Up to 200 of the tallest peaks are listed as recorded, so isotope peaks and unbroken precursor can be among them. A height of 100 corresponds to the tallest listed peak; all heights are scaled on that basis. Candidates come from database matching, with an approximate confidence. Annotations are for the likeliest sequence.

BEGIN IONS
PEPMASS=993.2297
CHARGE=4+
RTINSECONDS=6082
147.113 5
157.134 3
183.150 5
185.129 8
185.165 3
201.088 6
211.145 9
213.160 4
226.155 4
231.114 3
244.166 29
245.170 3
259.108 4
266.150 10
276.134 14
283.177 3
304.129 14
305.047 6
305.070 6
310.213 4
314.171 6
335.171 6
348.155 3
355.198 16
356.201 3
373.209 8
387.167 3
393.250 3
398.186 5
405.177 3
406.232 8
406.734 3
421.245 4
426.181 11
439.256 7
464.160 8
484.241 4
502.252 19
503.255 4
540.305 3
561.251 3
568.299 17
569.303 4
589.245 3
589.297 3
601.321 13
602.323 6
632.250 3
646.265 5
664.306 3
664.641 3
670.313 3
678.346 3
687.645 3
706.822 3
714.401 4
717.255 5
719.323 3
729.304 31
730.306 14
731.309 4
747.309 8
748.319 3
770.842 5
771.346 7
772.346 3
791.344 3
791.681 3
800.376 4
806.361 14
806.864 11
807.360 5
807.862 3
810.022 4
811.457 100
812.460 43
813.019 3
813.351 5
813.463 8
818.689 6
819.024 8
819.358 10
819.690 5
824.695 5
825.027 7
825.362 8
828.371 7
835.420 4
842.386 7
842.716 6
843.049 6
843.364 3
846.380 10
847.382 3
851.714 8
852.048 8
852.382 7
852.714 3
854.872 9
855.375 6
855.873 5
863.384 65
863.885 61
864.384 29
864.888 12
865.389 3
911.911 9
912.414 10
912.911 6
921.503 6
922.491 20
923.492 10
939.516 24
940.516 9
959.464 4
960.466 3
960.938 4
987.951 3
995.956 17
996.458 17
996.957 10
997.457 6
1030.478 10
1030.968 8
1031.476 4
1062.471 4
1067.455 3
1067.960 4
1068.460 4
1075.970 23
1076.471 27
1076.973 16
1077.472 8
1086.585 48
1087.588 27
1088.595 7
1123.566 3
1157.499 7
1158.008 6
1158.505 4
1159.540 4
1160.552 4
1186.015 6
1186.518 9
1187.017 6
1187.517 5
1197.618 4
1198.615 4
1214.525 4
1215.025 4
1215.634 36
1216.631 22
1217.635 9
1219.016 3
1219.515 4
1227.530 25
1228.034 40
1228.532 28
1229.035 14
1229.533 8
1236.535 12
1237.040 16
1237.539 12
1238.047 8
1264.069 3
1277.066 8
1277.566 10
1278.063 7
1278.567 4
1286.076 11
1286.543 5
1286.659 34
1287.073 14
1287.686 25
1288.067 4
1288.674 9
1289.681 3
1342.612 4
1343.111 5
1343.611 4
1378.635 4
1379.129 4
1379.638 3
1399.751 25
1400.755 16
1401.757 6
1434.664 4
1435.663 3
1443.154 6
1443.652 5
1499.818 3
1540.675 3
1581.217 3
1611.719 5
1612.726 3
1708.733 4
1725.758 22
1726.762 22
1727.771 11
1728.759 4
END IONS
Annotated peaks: 147.113 -> y1; 244.166 -> y2; 373.209 -> y3; 502.252 -> y4; 601.321 -> y5; 714.401 -> y6; 811.457 -> y7; 406.232 -> y7^2+; 939.516 -> y8; 1086.585 -> y9; 1215.634 -> y10; 1286.659 -> y11; 1399.751 -> y12; 835.420 -> b7; 1540.675 -> b12; 770.842 -> b12^2+; 1611.719 -> b13; 806.361 -> b13^2+; 1725.758 -> b14; 863.384 -> b14^2+; 911.911 -> b15^2+; 995.956 -> b17^2+; 664.306 -> b17^3+; 1075.970 -> b18^2+; 1157.499 -> b19^2+; 1186.015 -> b20^2+; 1236.535 -> b21^2+; 824.695 -> b21^3+; 1286.076 -> b22^2+; 1342.612 -> b23^2+; 226.155 -> y2-18; 355.198 -> y3-18; 484.241 -> y4-18; 921.503 -> y8-18; 922.491 -> y8-17; 1197.618 -> y10-18; 1708.733 -> b14-17; 854.872 -> b14-17^2+; 1067.455 -> b18-17^2+; 1227.530 -> b21-18^2+; 1277.066 -> b22-18^2+; 157.134 -> internal-LA-28; 183.150 -> internal-PL-28; 185.129 -> internal-LA; 185.165 -> internal-VL-28; 201.088 -> internal-EA; 211.145 -> internal-PL; 213.160 -> internal-VL; 266.150 -> internal-PPA; 276.134 -> internal-FQ; 310.213 -> internal-PLV; 314.171 -> internal-LAE; 348.155 -> internal-AEF; 387.167 -> internal-EFQ-18; 405.177 -> internal-EFQ; 426.181 -> internal-PPAC(cam); 439.256 -> internal-PLVE; 568.299 -> internal-PLVEE; 589.245 -> internal-PPAC(cam)Y; 646.265 -> internal-PPAC(cam)YG; 245.170 -> y2 isotope; 356.201 -> y3-18 isotope; 406.734 -> y7^2+ isotope; 503.255 -> y4 isotope; 569.303 -> internal-PLVEE isotope; 602.323 -> y5 isotope; 664.641 -> b17^3+ isotope; 771.346 -> b12^2+ isotope; 806.864 -> b13^2+ isotope; 807.360 -> b13^2+ 2nd isotope; 807.862 -> b13^2+ 3rd isotope; 812.460 -> y7 isotope; 813.463 -> y7 2nd isotope; 825.027 -> b21^3+ isotope; 825.362 -> b21^3+ 2nd isotope; 855.375 -> b14-17^2+ isotope; 855.873 -> b14-17^2+ 2nd isotope; 863.885 -> b14^2+ isotope; 864.384 -> b14^2+ 2nd isotope; 864.888 -> b14^2+ 3rd isotope; 912.414 -> b15^2+ isotope; 912.911 -> b15^2+ 2nd isotope; 923.492 -> y8-17 isotope; 940.516 -> y8 isotope; 996.458 -> b17^2+ isotope; 996.957 -> b17^2+ 2nd isotope; 997.457 -> b17^2+ 3rd isotope; 1067.960 -> b18-17^2+ isotope; 1068.460 -> b18-17^2+ 2nd isotope; 1076.471 -> b18^2+ isotope; 1076.973 -> b18^2+ 2nd isotope; 1077.472 -> b18^2+ 3rd isotope; 1087.588 -> y9 isotope; 1088.595 -> y9 2nd isotope; 1158.008 -> b19^2+ isotope; 1158.505 -> b19^2+ 2nd isotope; 1186.518 -> b20^2+ isotope; 1187.017 -> b20^2+ 2nd isotope; 1187.517 -> b20^2+ 3rd isotope; 1198.615 -> y10-18 isotope; 1216.631 -> y10 isotope; 1217.635 -> y10 2nd isotope; 1228.034 -> b21-18^2+ isotope; 1228.532 -> b21-18^2+ 2nd isotope; 1229.035 -> b21-18^2+ 3rd isotope; 1237.040 -> b21^2+ isotope; 1237.539 -> b21^2+ 2nd isotope; 1238.047 -> b21^2+ 3rd isotope; 1277.566 -> b22-18^2+ isotope; 1278.063 -> b22-18^2+ 2nd isotope; 1278.567 -> b22-18^2+ 3rd isotope; 1343.111 -> b23^2+ isotope; 1343.611 -> b23^2+ 2nd isotope; 1400.755 -> y12 isotope; 1401.757 -> y12 2nd isotope; 1612.726 -> b13 isotope; 1726.762 -> b14 isotope; 1727.771 -> b14 2nd isotope; 1728.759 -> b14 3rd isotope
Sequences that fit: {"KYEATLEK(cam)C(cam)C(cam)AEANPPAC(cam)YGTVLAEFQPLVEEPK": "tentative, 55%", "KYEATLEKC(cam)C(cam)AE(cam)ANPPAC(cam)YGTVLAEFQPLVEEPK": "doubtful, 10%"}
These differ only in where the modification sits.
Measured neutral mass: 3968.890 Da

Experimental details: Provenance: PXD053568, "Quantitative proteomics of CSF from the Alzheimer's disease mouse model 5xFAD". Organism of origin: Mus musculus. Conditions of this sample: material: cerebrospinal fluid. The digest was prepared with trypsin. The fragmentation method was HCD, and the measurements were made on Q Exactive HF.